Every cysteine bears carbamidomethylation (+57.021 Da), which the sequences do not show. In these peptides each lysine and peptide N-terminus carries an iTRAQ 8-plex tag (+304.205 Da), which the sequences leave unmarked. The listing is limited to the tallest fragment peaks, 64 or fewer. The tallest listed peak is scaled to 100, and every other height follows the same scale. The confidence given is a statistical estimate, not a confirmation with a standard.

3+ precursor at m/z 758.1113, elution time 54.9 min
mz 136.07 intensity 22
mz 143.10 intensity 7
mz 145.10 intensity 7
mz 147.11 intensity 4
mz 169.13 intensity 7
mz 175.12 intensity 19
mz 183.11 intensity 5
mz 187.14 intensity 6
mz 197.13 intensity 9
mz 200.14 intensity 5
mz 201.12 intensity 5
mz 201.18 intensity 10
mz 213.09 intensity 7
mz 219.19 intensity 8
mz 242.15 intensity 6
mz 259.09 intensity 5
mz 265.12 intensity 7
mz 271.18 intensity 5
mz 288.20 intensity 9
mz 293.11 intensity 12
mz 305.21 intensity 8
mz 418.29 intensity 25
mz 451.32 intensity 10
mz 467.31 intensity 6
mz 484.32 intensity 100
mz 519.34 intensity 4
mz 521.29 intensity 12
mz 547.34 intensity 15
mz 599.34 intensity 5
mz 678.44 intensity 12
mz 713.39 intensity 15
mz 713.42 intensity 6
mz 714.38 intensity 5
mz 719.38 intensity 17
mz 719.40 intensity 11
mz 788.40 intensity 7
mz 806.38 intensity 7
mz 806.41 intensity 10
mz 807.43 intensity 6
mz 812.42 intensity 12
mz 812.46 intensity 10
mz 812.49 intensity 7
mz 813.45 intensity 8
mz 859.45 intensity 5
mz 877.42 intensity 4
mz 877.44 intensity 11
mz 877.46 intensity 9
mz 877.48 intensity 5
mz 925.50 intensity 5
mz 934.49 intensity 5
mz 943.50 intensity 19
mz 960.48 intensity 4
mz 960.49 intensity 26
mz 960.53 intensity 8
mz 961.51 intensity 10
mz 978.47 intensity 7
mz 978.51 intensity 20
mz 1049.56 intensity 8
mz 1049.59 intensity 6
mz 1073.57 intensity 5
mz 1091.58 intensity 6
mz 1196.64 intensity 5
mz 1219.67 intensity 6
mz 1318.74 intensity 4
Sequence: TLSSLDQFLVSVGAVK
Estimated confidence: 0.90
Molecular formula: C89[13C]14H174N24[15N]2O30; Error: -7.9 ppm; Bonds covered: 5 of 15
What each peak is:
mz 136.07 intensity 22 = ?
mz 143.10 intensity 7 = ?
mz 145.10 intensity 7 = ?
mz 147.11 intensity 4 = ?
mz 169.13 intensity 7 = ?
mz 175.12 intensity 19 = ?
mz 183.11 intensity 5 = ?
mz 187.14 intensity 6 = ?
mz 197.13 intensity 9 = ?
mz 200.14 intensity 5 = ?
mz 201.12 intensity 5 = ?
mz 201.18 intensity 10 = ?
mz 213.09 intensity 7 = ?
mz 219.19 intensity 8 = ?
mz 242.15 intensity 6 = ?
mz 259.09 intensity 5 = ?
mz 265.12 intensity 7 = ?
mz 271.18 intensity 5 = ?
mz 288.20 intensity 9 = ?
mz 293.11 intensity 12 = ?
mz 305.21 intensity 8 = ?
mz 418.29 intensity 25 = ?
mz 451.32 intensity 10 = y1
mz 467.31 intensity 6 = ?
mz 484.32 intensity 100 = ?
mz 519.34 intensity 4 = b2
mz 521.29 intensity 12 = ?
mz 547.34 intensity 15 = ?
mz 599.34 intensity 5 = ?
mz 678.44 intensity 12 = y4
mz 713.39 intensity 15 = ?
mz 713.42 intensity 6 = ?
mz 714.38 intensity 5 = ?
mz 719.38 intensity 17 = ?
mz 719.40 intensity 11 = ?
mz 788.40 intensity 7 = ?
mz 806.38 intensity 7 = ?
mz 806.41 intensity 10 = ?
mz 807.43 intensity 6 = ?
mz 812.42 intensity 12 = ?
mz 812.46 intensity 10 = ?
mz 812.49 intensity 7 = ?
mz 813.45 intensity 8 = ?
mz 859.45 intensity 5 = ?
mz 877.42 intensity 4 = ?
mz 877.44 intensity 11 = ?
mz 877.46 intensity 9 = ?
mz 877.48 intensity 5 = ?
mz 925.50 intensity 5 = ?
mz 934.49 intensity 5 = ?
mz 943.50 intensity 19 = ?
mz 960.48 intensity 4 = ?
mz 960.49 intensity 26 = ?
mz 960.53 intensity 8 = ?
mz 961.51 intensity 10 = ?
mz 978.47 intensity 7 = ?
mz 978.51 intensity 20 = ?
mz 1049.56 intensity 8 = ?
mz 1049.59 intensity 6 = b7
mz 1073.57 intensity 5 = ?
mz 1091.58 intensity 6 = ?
mz 1196.64 intensity 5 = b8
mz 1219.67 intensity 6 = ?
mz 1318.74 intensity 4 = ?
Apparently also in the isolation window: LEGDSATIQVYEETAGLMVNDPVLR (4+), giving 175.12 -> y1 | 288.20 -> y2 | 484.32 -> y4 | 547.34 -> b2 | 713.39 -> y6 | 806.41 -> b5 | 812.46 -> y7 | 943.50 -> y8 | 1091.58 -> b8

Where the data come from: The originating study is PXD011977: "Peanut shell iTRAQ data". Sample species: Arachis hypogaea. Sample conditions: run type: fraction series; material: shell; extract: high-pH reversed-phase peptide fraction; itraq channels: mixed treatment conditions. Cleaved with trypsin. Instrument for these spectra: TripleTOF 5600.